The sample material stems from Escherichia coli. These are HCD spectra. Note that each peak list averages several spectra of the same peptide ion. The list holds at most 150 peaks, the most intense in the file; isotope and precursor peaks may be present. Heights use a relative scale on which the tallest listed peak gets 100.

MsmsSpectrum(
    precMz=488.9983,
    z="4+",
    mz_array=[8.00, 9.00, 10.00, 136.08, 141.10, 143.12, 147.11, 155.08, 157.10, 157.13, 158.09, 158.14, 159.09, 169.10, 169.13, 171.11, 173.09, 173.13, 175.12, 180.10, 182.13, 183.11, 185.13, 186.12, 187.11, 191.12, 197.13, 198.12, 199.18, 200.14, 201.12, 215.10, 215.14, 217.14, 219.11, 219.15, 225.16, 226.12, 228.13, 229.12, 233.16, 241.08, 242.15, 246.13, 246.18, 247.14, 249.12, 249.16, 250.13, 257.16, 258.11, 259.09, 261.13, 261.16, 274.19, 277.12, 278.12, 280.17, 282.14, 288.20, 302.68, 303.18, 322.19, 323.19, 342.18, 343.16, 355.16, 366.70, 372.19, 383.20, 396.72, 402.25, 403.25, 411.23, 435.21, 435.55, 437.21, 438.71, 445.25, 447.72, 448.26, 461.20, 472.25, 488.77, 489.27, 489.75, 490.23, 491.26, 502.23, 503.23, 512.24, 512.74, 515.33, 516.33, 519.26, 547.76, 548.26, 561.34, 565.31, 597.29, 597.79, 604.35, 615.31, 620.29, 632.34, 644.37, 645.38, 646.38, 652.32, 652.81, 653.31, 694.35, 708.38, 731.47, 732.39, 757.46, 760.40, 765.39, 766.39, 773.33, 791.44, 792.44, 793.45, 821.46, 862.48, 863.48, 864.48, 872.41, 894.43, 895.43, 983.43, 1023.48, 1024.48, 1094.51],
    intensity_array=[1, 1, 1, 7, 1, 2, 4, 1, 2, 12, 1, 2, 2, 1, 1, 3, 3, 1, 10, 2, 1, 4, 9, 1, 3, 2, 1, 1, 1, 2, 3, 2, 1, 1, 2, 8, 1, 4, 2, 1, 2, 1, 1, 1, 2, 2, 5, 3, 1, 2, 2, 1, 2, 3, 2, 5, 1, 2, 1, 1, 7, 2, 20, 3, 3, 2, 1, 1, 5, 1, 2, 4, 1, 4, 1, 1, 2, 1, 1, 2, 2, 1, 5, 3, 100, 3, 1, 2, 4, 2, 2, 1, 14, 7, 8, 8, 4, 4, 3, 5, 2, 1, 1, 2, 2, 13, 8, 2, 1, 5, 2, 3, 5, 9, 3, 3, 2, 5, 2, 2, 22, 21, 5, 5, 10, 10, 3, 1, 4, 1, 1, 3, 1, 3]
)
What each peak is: 158.09 is y1-NH3, 175.12 is y1, 219.11 is y3++, 226.12 is b2-NH3, 322.19 is y2, 323.19 is y2 isotope, 355.16 is b3-NH3, 372.19 is b3, 383.20 is y6++, 437.21 is y3, 438.71 is y7-H2O++, 447.72 is y7++, 491.26 is a4, 502.23 is b4-NH3, 503.23 is b4-NH3 isotope, 512.24 is y8++, 512.74 is y8++ isotope, 519.26 is b4, 547.76 is y9++, 548.26 is y9++ isotope, 565.31 is y4, 597.29 is y10++, 597.79 is y10++ isotope, 604.35 is a5, 615.31 is b5-NH3, 632.34 is b5, 652.32 is y11-H2O++, 652.81 is y11-NH3++, 653.31 is y11-NH3++ isotope, 694.35 is y5, 732.39 is a6, 760.40 is b6, 765.39 is y6, 766.39 is y6 isotope, 894.43 is y7, 895.43 is y7 isotope, 1023.48 is y8, 1024.48 is y8 isotope, 1094.51 is y9
Possible identities:
1. [Carbamidomethyl]-GKEFIQVAEEAEKDFR: 0.95
Chemical formula: C86H133N23O29 | Matched intensity: 24% | Backbone bonds with an ion: 13 of 15 | Protein: Phosphoserine aminotransferase (serC, P23721) | Residues: 43-58 | Protein's organism: Escherichia coli